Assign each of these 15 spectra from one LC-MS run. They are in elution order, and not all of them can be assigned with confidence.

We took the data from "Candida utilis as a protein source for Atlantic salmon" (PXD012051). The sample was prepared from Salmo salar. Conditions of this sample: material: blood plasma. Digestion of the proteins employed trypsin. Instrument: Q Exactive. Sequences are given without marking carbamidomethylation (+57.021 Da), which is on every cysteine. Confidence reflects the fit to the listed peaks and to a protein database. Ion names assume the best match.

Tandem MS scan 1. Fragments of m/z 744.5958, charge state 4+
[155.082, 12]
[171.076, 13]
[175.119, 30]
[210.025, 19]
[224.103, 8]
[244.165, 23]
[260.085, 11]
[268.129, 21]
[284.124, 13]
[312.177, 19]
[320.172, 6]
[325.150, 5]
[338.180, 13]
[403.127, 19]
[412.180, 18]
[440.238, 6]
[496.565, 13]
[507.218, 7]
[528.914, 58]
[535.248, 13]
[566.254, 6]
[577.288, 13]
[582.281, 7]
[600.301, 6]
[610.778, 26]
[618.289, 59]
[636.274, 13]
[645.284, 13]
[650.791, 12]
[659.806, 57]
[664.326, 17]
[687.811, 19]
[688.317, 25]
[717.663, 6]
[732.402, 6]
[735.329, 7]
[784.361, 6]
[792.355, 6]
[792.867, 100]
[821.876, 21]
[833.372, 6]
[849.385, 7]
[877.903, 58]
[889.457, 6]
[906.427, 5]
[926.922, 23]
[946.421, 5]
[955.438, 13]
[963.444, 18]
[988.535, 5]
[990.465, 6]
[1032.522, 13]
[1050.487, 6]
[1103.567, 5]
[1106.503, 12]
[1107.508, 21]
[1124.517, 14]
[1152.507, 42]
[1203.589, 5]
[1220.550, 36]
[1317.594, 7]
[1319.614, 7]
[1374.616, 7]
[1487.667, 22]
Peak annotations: 155.08 [internal GP], 171.08 [internal P[Oxidation]G], 175.12 [y1], 260.09 [internal SGD], 268.13 [internal GPP[Oxidation]], 284.12 [internal GPE], 312.18 [y2], 325.15 [internal GPP[Oxidation]G], 412.18 [b5-H2O], 440.24 [y3], 496.57 [y15+++], 528.91 [y16+++], 535.25 [internal PP[Oxidation]GPP[Oxidation]G], 577.29 [y4], 582.28 [b7-H2O], 600.30 [b7], 610.78 [y12++], 650.79 [y13-NH3++], 664.33 [y5], 687.81 [y14++], 688.32 [y14++ iso1], 735.33 [y15-H2O++], 784.36 [y16-NH3++], 792.87 [y16++], 849.39 [y27+++], 877.90 [y18++], 906.43 [y8], 946.42 [y9-NH3], 963.44 [y9], 1050.49 [y10], 1106.50 [b13-H2O], 1107.51 [y11], 1124.52 [b13], 1220.55 [y12], 1317.59 [y13], 1374.62 [y14], 1487.67 [y15]
Potential peptides:
#1 GLSGDLGPEGPSGPP[Oxidation]GPP[Oxidation]GPP[Oxidation]GSGGGQSHQHR	0.75
Observed mass: 2974.354 Da

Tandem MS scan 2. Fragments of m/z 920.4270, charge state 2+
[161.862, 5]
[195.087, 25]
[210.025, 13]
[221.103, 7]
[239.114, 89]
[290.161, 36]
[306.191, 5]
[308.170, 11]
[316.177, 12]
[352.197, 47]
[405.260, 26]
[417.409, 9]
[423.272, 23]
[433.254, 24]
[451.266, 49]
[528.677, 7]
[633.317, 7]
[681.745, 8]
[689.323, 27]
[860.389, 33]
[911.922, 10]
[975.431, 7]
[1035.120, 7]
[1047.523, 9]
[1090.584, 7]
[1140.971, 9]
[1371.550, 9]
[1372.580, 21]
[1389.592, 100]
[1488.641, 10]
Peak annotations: 221.10 [b2-H2O], 239.11 [b2], 352.20 [b3], 423.27 [a4], 433.25 [b4-H2O], 451.27 [b4], 689.32 [y6], 860.39 [y8], 911.92 [prec-NH3++], 1372.58 [y13-NH3], 1389.59 [y13], 1488.64 [y14]
Potential peptides:
#1 HTIVPESTDGNGPDW[Oxidation]AK	0.30
#2 HTIVPESTDGNGP[Oxidation]DWAK	0.10
Observed mass: 1838.839 Da

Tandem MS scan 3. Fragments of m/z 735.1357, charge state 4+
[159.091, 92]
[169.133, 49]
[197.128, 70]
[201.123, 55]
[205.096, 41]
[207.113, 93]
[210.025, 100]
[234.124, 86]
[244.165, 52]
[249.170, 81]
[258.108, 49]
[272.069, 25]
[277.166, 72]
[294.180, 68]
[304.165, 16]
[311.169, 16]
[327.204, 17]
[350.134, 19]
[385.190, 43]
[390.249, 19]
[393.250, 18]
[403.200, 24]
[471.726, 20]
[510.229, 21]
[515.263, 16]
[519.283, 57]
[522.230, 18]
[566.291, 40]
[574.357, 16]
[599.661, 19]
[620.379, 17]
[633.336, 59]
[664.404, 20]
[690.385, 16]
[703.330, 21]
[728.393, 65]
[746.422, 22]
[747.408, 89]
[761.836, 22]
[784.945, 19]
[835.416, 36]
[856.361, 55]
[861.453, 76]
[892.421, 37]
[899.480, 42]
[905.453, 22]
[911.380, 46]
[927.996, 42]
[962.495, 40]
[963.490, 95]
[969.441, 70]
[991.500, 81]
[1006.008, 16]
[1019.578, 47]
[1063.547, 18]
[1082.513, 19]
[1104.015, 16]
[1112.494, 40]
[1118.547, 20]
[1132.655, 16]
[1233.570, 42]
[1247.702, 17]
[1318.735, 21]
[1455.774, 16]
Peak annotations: 197.13 [y3++], 294.18 [y2], 327.20 [internal VNI], 393.25 [y3], 599.66 [y16+++], 620.38 [y5], 728.39 [y13++], 784.95 [y14++], 856.36 [b8], 969.44 [b9], 1019.58 [y9], 1082.51 [b10], 1132.66 [y10], 1247.70 [y11], 1318.74 [y12], 1455.77 [y13]
Potential peptides:
#1 SADM[Oxidation]QHLGILGPMIHADIGDKVNIVFK as its M+2 isotope	0.95
Elemental formula: C130H211N35O38S2 | Taxon: Salmo salar | Observed mass: 2936.514 Da (M+2 peak)

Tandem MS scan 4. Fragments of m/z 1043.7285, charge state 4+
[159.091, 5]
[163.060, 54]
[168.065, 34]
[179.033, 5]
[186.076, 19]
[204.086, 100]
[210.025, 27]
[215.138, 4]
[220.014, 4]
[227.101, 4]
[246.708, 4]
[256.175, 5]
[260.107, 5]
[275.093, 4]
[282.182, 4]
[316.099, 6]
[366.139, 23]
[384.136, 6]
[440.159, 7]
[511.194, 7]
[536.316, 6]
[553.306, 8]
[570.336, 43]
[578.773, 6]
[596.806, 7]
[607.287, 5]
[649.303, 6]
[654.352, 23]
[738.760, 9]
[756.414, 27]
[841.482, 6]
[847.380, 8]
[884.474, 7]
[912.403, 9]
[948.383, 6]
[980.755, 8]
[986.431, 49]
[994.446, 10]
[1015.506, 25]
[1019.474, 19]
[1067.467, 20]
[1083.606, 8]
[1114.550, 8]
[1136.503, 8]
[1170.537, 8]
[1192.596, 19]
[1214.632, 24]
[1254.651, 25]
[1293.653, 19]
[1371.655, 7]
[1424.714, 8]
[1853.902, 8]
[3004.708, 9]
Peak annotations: 159.09 [imm(W)], 256.18 [b2], 282.18 [internal PAL], 553.31 [y5-NH3], 570.34 [y5], 578.77 [b10++], 649.30 [b12-NH3++], 654.35 [b6], 756.41 [y6], 884.47 [y7], 912.40 [b17++], 1015.51 [y8], 1019.47 [b9], 1067.47 [b19++]
Potential peptides:
#1 VRPVSDYSDHTGGYTGMYFHLASGEN[Deamidated]DVVMQWPALNR as its M+1 isotope	0.65
#2 VRPVSDYSDHTGGYTGMYFHLASGENDVVMQWPALNR as its M+2 isotope	0.25
Taxon: Salmo salar | Observed mass: 4170.885 Da (M+1 peak)

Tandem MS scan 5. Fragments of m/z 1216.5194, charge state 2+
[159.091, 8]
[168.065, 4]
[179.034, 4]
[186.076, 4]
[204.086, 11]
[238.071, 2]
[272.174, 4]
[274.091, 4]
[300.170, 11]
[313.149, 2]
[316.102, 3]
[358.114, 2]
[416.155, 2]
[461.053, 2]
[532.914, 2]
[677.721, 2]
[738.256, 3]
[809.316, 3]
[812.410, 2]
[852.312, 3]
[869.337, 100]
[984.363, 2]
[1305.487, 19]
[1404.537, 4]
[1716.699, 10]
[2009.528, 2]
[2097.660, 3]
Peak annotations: 159.09 [imm(W)], 272.17 [a2], 300.17 [b2], 313.15 [internal NPT], 416.16 [internal WDN], 852.31 [y7-NH3], 869.34 [y7], 984.36 [y8], 1305.49 [y11], 1716.70 [y15]
Potential peptides:
#1 LWWDNPTNVGTYDPGCGCYR as its M+1 isotope	0.90
Elemental formula: C107H147N29O33S2 | Taxon: Salmo salar | Observed mass: 2431.024 Da (M+1 peak)

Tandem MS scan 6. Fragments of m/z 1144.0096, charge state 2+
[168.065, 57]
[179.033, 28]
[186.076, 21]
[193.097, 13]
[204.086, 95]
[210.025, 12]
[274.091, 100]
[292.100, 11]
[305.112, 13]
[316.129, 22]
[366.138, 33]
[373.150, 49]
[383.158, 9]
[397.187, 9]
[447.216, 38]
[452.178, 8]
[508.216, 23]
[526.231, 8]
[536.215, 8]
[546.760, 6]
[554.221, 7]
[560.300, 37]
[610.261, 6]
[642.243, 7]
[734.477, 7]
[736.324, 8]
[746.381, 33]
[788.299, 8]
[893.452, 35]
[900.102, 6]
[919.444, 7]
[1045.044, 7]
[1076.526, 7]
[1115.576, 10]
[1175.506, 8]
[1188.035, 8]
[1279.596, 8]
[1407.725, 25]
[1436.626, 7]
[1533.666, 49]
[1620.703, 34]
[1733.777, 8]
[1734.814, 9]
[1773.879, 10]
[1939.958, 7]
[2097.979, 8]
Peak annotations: 316.13 [b3-H2O], 373.15 [b4-H2O], 447.22 [y4], 536.22 [b5-H2O], 554.22 [b5], 560.30 [y5], 736.32 [b7-H2O], 746.38 [y6], 893.45 [y7], 1436.63 [y12], 1533.67 [y13], 1620.70 [y14], 1733.78 [y15]
Potential peptides:
#1 EGFGYLSPD[Dehydrated]DTTEFWLGNEK	0.15
#2 EGFGYLSPDD[Dehydrated]TTEFWLGNEK	0.15
Observed mass: 2286.005 Da

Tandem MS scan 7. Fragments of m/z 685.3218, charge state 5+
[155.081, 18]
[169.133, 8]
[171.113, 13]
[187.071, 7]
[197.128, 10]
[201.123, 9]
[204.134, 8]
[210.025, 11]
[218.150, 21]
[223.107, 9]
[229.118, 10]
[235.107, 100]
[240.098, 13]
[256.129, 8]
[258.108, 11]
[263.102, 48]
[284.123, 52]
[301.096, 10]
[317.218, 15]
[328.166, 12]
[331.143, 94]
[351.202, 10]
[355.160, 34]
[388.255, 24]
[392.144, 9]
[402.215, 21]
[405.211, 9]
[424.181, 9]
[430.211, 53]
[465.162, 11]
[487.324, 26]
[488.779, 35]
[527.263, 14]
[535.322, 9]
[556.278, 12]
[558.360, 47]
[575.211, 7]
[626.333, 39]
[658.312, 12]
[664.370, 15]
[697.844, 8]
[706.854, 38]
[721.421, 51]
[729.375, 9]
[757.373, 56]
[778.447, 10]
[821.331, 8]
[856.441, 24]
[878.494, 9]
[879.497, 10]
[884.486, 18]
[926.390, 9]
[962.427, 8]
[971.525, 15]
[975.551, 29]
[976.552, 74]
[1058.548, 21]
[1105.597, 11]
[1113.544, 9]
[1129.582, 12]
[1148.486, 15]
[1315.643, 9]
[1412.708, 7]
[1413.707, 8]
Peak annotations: 155.08 [internal PG], 169.13 [internal VP-CO], 171.11 [internal GL], 187.07 [internal DA], 197.13 [internal VP], 201.12 [y2-NH3], 218.15 [y2], 229.12 [internal VE], 235.11 [internal YA], 240.10 [internal EQ-H2O], 256.13 [internal SAP], 258.11 [internal EQ], 284.12 [internal PGE], 317.22 [y3], 328.17 [internal PVM], 331.14 [b3], 355.16 [internal APGE], 388.26 [y4], 402.22 [a4], 405.21 [internal YAVA], 430.21 [b4], 465.16 [internal YDAD], 487.32 [y5], 527.26 [b5], 556.28 [internal PVMVE], 558.36 [y6], 626.33 [b6], 697.84 [y14-H2O++], 706.85 [y14++], 721.42 [y7], 729.38 [a7], 757.37 [b7], 856.44 [b8], 884.49 [y8], 971.53 [y9], 1058.55 [y10], 1113.54 [b10], 1129.58 [y11], 1315.64 [y13], 1412.71 [y14], 1413.71 [y14 iso1]
Potential peptides:
#1 CGLVPVMVEQYDADLCSAPGEASSYYAVAVAK as its M+2 isotope	0.98
Elemental formula: C149H230N36O50S3 | Observed mass: 3421.573 Da (M+2 peak)

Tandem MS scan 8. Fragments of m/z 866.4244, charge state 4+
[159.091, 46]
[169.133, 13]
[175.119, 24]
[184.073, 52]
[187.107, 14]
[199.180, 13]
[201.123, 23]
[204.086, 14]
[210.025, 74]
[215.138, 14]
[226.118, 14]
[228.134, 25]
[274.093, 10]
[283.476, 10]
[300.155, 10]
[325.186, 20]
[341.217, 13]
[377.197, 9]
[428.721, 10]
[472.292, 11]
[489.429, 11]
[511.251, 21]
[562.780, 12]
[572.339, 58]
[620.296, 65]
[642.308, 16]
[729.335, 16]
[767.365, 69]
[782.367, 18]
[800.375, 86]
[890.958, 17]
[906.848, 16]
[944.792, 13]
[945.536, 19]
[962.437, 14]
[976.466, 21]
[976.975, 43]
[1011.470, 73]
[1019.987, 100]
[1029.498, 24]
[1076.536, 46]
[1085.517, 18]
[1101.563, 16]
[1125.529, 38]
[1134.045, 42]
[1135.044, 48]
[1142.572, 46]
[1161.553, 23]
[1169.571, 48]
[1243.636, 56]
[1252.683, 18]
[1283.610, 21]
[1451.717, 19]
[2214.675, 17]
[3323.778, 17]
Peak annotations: 159.09 [imm(W)], 175.12 [y1], 300.16 [internal IAD], 325.19 [internal PNI], 341.22 [b3], 511.25 [internal PNIAD], 642.31 [b6], 729.34 [b7], 782.37 [b8-H2O], 800.38 [b8], 976.98 [y15++], 1011.47 [b10], 1019.99 [b19++], 1125.53 [y18-H2O++], 1161.55 [y19-NH3++], 1169.57 [y9-NH3], 1283.61 [y21++]
Potential peptides:
#1 VLQEGDSAPNIADLSK[Formyl]EENHTLYIFGWMTR	0.30
Observed mass: 3461.668 Da

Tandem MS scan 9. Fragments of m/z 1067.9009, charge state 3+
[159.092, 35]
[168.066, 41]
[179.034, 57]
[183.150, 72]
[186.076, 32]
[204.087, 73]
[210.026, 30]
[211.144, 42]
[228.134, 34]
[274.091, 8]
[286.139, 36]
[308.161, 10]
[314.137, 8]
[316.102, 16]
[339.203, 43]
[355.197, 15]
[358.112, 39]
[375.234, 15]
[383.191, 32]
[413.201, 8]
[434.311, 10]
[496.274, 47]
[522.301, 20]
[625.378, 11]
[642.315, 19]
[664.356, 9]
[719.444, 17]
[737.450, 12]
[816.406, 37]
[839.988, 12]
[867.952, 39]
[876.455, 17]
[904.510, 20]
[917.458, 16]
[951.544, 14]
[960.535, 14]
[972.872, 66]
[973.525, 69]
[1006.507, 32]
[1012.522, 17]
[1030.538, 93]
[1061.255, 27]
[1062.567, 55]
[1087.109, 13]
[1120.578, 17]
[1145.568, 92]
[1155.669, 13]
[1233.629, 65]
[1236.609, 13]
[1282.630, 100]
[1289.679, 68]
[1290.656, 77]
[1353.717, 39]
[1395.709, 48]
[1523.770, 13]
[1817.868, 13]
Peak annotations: no ion series assigned
Potential peptides: no peptide assigned
Observed mass: 3200.681 Da

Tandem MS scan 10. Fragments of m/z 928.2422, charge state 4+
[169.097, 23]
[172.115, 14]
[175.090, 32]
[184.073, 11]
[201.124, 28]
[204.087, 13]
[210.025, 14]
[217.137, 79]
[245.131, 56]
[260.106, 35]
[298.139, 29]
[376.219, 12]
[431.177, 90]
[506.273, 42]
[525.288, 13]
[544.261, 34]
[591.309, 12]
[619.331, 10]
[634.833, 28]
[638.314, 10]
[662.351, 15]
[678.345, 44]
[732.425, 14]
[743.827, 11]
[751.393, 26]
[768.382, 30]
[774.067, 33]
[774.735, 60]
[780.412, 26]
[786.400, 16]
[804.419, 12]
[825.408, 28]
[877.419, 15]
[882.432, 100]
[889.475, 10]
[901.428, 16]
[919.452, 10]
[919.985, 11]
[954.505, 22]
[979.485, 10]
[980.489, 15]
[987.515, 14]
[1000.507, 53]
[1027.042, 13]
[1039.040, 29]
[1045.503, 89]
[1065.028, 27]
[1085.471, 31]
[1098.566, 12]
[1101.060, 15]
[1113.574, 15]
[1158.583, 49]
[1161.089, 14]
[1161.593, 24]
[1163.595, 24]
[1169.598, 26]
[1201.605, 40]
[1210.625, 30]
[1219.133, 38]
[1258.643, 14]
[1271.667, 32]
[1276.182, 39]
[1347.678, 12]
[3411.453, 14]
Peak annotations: 201.12 [y2-NH3], 217.14 [a2], 245.13 [b2], 376.22 [y4], 591.31 [y6], 678.35 [y7], 825.41 [y8], 882.43 [y9], 1045.50 [y10], 1098.57 [y30+++], 1158.58 [y11], 1161.09 [b21-NH3++], 1161.59 [b21-NH3++ iso1], 1169.60 [b21++], 1210.63 [b22-NH3++], 1219.13 [b22++], 1271.67 [y12]
Potential peptides:
#1 MIVAETFKFIHNALAVEHQASVIIYGFSSQASAK as its M+2 isotope	0.90
Elemental formula: C170H263N43O48S | Observed mass: 3708.940 Da (M+2 peak)

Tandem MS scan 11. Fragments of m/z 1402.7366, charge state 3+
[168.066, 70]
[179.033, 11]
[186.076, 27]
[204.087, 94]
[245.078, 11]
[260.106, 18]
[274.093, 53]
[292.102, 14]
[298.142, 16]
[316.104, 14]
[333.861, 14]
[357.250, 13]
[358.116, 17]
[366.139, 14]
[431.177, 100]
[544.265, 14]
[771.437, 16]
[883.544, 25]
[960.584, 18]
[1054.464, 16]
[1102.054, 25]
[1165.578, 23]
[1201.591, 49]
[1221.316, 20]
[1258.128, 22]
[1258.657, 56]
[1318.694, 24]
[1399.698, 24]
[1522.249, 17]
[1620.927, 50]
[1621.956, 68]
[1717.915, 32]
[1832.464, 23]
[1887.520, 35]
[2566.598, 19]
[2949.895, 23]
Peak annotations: 245.08 [y2-H2O], 260.11 [b3], 298.14 [internal PAE], 431.18 [y4], 544.27 [y5], 771.44 [y7], 1165.58 [b21++], 1318.69 [b12], 1399.70 [b26-NH3++], 1887.52 [b34++]
Potential peptides:
#1 MAGLGLYGHYVRPHVGTYLDEAITSIKVYLDKVLPAED as its M+2 isotope	0.60
Observed mass: 4205.188 Da (M+2 peak)

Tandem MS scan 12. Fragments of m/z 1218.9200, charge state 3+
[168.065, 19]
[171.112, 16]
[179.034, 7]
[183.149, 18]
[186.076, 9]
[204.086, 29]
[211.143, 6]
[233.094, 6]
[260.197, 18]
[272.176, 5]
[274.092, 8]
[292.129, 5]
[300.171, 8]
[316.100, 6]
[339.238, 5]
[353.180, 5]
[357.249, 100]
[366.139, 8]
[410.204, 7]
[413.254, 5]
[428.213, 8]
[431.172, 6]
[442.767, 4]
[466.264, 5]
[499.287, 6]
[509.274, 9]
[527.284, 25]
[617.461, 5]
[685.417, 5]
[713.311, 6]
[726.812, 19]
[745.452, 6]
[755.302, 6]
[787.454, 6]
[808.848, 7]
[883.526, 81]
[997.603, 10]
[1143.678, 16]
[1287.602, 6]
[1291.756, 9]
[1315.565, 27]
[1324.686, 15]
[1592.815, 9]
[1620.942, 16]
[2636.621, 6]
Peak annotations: 171.11 [b2], 183.15 [internal LP-CO], 211.14 [internal LP], 233.09 [internal MT], 260.20 [y2], 339.24 [y3-H2O], 357.25 [y3], 428.21 [internal PTATG], 527.28 [internal PTATGV], 685.42 [y7], 726.81 [b13++], 755.30 [b7], 883.53 [y9], 1143.68 [y11], 1315.57 [b12]
Potential peptides:
#1 GLMTNTDNEVFAHYIFMDNEFFLPTATGVPLK with a sodium ion in place of a proton (+21.982 Da) (unlocalised)	0.40
Observed mass: 3653.738 Da

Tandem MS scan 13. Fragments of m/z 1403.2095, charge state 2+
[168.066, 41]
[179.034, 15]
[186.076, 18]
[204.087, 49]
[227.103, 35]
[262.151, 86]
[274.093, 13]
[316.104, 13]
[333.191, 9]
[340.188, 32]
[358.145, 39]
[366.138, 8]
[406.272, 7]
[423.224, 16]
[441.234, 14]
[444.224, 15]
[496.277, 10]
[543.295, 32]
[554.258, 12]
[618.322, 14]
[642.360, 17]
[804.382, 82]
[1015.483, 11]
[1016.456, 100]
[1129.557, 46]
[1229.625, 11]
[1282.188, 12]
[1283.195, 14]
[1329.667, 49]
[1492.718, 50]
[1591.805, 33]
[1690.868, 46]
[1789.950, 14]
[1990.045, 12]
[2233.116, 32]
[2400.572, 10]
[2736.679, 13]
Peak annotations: 227.10 [internal PE], 262.15 [y2], 340.19 [internal PEL], 358.15 [b3], 441.23 [internal PELT], 444.22 [internal PFAQ], 543.30 [internal PFAQV], 554.26 [b5-H2O], 618.32 [y6], 642.36 [internal PFAQVV], 804.38 [y8], 1015.48 [b9], 1016.46 [y10], 1129.56 [y11], 1329.67 [y13], 1492.72 [y14], 1591.81 [y15], 1690.87 [y16], 1789.95 [y17], 2233.12 [y21]
Potential peptides:
#1 MPELTPFAQVVVYTVLPDGEAVADSR as its M+1 isotope	0.85
Elemental formula: C126H198N30O40S | Taxon: Salmo salar | Observed mass: 2804.404 Da (M+1 peak)

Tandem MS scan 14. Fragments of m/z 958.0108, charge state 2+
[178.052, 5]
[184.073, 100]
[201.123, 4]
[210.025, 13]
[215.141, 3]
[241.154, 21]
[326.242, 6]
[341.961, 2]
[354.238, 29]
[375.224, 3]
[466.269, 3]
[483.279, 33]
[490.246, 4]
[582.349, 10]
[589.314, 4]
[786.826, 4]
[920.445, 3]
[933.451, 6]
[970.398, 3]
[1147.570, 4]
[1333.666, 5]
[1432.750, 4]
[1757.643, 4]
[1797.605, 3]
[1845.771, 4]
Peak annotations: 215.14 [internal TL], 241.15 [b2], 326.24 [a3], 354.24 [b3], 375.22 [y3], 483.28 [b4], 490.25 [y4], 582.35 [b5], 589.31 [y5], 933.45 [y8], 1147.57 [y10], 1333.67 [y11], 1432.75 [y12]
Potential peptides:
#1 [Formyl]-LVLEVWTLTNEVDDLK	0.85
Elemental formula: C87H139N19O29 | Taxon: Salmo salar | Observed mass: 1914.007 Da

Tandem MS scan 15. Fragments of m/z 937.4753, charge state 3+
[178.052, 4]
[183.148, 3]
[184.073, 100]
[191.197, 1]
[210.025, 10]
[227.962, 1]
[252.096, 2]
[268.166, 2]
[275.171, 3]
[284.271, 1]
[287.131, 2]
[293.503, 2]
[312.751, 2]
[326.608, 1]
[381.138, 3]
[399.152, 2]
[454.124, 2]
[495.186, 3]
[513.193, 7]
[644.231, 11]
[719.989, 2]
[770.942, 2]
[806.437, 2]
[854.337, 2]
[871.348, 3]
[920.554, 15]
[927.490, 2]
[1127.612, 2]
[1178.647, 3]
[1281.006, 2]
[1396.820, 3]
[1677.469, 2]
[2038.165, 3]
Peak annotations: 252.10 [b3-H2O], 268.17 [internal PLG], 275.17 [y3], 381.14 [b4-H2O], 399.15 [b4], 495.19 [b5-H2O], 513.19 [b5], 644.23 [b6], 770.94 [y16-H2O++], 806.44 [y8], 854.34 [b8-NH3], 871.35 [b8], 1178.65 [y12]
Potential peptides:
#1 AN[Ammonia-loss]TENMNIFFSPLGIATSLAM[Oxidation]LSLGAK	0.35
Observed mass: 2809.404 Da